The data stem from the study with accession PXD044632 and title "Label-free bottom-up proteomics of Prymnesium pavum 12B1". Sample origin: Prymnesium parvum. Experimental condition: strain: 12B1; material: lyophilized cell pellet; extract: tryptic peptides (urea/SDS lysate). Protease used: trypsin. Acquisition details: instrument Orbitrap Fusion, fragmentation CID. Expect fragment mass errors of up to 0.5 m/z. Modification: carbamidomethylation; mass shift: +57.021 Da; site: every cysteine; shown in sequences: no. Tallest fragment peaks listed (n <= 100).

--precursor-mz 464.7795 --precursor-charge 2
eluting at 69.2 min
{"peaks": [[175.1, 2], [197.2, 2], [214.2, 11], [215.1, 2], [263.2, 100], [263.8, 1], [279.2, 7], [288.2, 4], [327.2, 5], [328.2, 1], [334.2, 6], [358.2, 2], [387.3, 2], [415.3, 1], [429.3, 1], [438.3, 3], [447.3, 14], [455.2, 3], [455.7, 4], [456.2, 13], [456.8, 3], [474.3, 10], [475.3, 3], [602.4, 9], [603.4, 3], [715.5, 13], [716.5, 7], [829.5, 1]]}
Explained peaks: y1 (175.1) | y2 (288.2) | y3 (387.3) | y4 (474.3) | y5 (602.4) | y6 (715.5) | b2 (214.2) | b3 (327.2) | b4 (455.2) | b2-NH3 (197.2) | b4-NH3 (438.3) | p-H2O^2 (455.7) | y4 isotope (475.3) | y5 isotope (603.4) | y6 isotope (716.5)
Top hit: VNLQSVLR [0.99]
Mods: none
Monoisotopic mass: 927.5502 Da
Share of listed intensity explained: 35%
Bonds covered: 6 of 7
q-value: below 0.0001
Protein: F5/8 type C domain-containing protein (AB1Y20_019181, A0AB34JTA6)
Location: 263-270
Measured neutral mass: 927.544 Da
Order not shown by the fragments: V1-N2